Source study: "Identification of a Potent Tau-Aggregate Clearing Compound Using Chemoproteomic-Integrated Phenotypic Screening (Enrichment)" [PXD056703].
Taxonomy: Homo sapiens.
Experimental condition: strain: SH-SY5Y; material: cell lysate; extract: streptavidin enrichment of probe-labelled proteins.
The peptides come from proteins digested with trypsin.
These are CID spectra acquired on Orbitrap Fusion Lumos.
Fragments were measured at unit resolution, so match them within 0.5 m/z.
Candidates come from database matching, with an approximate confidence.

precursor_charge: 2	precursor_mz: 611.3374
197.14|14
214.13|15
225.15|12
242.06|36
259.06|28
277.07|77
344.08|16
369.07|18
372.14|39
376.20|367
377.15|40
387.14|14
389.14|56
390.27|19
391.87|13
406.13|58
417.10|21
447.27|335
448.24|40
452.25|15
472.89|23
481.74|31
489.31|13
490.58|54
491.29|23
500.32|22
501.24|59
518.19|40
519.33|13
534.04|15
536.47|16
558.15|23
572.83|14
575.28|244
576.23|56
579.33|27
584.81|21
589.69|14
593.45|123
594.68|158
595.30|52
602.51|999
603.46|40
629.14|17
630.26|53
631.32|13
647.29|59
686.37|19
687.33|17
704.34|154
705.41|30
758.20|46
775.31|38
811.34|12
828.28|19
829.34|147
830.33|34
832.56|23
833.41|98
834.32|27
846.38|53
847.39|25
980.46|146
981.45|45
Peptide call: QLFEEQAK[TMT6plex]
Chance of being right: 0.99
PTMs: a TMT 6/10/11-plex tag on K8
Calculated monoisotopic mass: 1220.6604 Da
Matched intensity: 76%
Backbone bonds with an ion: 6 of 7
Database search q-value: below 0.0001
Protein: Lysine--tRNA ligase (KARS1, Q15046)
Residues: 510-517
Organism: Homo sapiens
Measured neutral mass: 1220.660 Da
Stretches of unproven order: Q1-L2
Fragment matches: 376.20: y1; 447.27: y2; 575.28: y3; 704.34: y4; 833.41: y5; 980.46: y6; 242.06: b2; 389.14: b3; 518.19: b4; 647.29: b5; 775.31: b6; 846.38: b7; 372.14: b3-NH3; 500.32: b4-H2O; 501.24: b4-NH3; 630.26: b5-NH3; 758.20: b6-NH3; 829.34: b7-NH3; 602.51: p-H2O 2+; 377.15: y1 M+1; 390.27: b3 M+1; 448.24: y2 M+1; 519.33: b4 M+1; 576.23: y3 M+1; 631.32: b5-NH3 M+1; 705.41: y4 M+1; 830.33: b7-NH3 M+1; 834.32: y5 M+1; 847.39: b7 M+1; 981.45: y6 M+1